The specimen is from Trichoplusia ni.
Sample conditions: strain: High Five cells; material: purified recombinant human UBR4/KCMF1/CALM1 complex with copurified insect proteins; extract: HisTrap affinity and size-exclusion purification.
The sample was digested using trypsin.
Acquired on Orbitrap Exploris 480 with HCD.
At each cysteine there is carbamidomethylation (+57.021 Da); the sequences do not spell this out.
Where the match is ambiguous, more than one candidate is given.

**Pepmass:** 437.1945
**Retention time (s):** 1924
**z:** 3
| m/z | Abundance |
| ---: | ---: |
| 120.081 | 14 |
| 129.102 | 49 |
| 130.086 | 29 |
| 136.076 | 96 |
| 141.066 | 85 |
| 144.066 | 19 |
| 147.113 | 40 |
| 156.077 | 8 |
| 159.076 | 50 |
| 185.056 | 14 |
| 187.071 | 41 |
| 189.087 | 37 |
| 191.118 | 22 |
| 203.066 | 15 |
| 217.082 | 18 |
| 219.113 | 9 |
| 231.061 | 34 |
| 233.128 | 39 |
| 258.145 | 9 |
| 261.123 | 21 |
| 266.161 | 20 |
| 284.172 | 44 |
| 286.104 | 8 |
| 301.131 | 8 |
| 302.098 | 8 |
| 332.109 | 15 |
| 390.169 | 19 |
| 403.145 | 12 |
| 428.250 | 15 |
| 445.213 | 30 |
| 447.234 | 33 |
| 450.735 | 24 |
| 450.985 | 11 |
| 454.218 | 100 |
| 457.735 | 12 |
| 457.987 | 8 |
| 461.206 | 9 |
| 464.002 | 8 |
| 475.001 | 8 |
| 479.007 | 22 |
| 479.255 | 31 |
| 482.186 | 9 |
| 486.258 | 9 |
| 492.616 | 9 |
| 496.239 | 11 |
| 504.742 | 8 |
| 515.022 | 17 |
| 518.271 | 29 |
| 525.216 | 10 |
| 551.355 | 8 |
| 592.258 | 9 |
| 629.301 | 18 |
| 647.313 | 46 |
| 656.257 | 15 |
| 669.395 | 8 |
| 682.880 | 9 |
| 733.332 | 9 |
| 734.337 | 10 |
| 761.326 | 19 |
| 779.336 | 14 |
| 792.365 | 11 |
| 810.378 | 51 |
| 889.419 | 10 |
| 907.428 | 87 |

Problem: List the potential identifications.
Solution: ADDTPYEAYHK
Confidence in the match: 99%
Could also be: none

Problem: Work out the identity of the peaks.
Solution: y1 at 147.113, y2 at 284.172, y3 at 447.234, y4 at 518.271, y5 at 647.313, y6 at 810.378, y7 at 907.428, y7 2+ at 454.218, y8 2+ at 504.742, b2 at 187.071, b3 at 302.098, b4 at 403.145, y1-H2O at 129.102, y1-NH3 at 130.086, y2-H2O at 266.161, y5-H2O at 629.301, y6-H2O at 792.365, y7-H2O at 889.419, y7-H2O 2+ at 445.213, b5-H2O at 482.186, a2 at 159.076, internal DT-CO at 189.087, internal DD-CO at 203.066, internal DT at 217.082, internal DD at 231.061, internal PY-CO at 233.128, internal PY at 261.123, internal YH at 301.131, internal DDT at 332.109, internal PYE at 390.169, internal PYEA at 461.206, internal PYEAYH at 761.326, immonium Y at 136.076